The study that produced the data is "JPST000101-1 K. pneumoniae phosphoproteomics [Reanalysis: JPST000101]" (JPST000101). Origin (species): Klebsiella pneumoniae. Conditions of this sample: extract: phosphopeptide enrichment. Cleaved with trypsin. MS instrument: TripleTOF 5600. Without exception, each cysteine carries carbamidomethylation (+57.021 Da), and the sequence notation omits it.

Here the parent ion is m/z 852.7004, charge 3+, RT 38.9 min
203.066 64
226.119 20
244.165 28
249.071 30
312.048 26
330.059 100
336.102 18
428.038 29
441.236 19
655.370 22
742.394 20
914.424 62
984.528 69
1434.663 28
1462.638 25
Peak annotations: 203.066 is internal SD, 226.119 is internal PQ, 249.071 is y_2, 336.102 is y_3, 441.236 is b_3, 655.370 is b_5, 742.394 is b_6, 914.424 is b_17^2, 984.528 is b_9
Suggested sequence: RFHTLSGGKPQMEGADDYTESDD (highly likely)
Precursor mass error: -3.0 ppm | Share of listed intensity explained: 58% | Backbone bonds with an ion: 7 of 22 | Source protein: Macrodomain Ori protein (yifE_2, A0A2X3CS27) | Measured neutral mass: 2555.079 Da